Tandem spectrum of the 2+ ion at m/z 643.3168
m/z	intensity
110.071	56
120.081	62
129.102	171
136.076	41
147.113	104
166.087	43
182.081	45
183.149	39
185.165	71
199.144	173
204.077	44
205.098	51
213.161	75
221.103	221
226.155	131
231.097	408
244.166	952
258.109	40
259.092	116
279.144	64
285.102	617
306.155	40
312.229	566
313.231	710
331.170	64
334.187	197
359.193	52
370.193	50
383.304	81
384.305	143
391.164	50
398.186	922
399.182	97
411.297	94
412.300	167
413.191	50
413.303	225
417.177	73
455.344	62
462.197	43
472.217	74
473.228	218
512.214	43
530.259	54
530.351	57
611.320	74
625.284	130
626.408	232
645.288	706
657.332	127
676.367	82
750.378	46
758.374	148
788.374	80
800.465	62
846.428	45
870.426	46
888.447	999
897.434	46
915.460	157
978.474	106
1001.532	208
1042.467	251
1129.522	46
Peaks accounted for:
m/z 147.113: y1
m/z 244.166: y2
m/z 359.193: y3
m/z 676.367: y6
m/z 888.447: y8
m/z 1001.532: y9
m/z 285.102: b2
m/z 398.186: b3
m/z 1042.467: b9
m/z 129.102: y1-H2O
m/z 226.155: y2-H2O
m/z 221.103: b2-CH4SO
m/z 334.187: b3-CH4SO
m/z 978.474: b9-CH4SO
m/z 370.193: a3
m/z 611.320: precursor-CH4SO^2
m/z 417.177: internal-PDGF
m/z 530.259: internal-PDGFL
m/z 645.288: internal-PDGFLD
m/z 110.071: imm. H
m/z 120.081: imm. F
Ranked matches:
* M[Oxidation]HIPDGFLDPK	95%
Molecular formula: C58H88N14O17S | Mass error: +1.4 ppm | Intensity explained: 54% | Cleavages seen: 6 of 10 | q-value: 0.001 | Residues whose order the peaks leave open: M1-H2, P4-D5, G6-L8

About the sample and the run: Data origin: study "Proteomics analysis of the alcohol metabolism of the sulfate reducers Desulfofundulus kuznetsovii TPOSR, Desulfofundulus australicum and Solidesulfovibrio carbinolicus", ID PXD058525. Sample details: organism: Desulfofundulus kuznetsovii; strain: TPOSR; material: cells; genotype: wild type; treatment: electron donor: butanol; dose: 5 mM; medium: sulfate basal medium with cobalt and vitamin B12; time: mid-exponential phase; setting: 55 °C. enzyme=trypsin. Data were collected with HCD fragmentation on Orbitrap Exploris 480.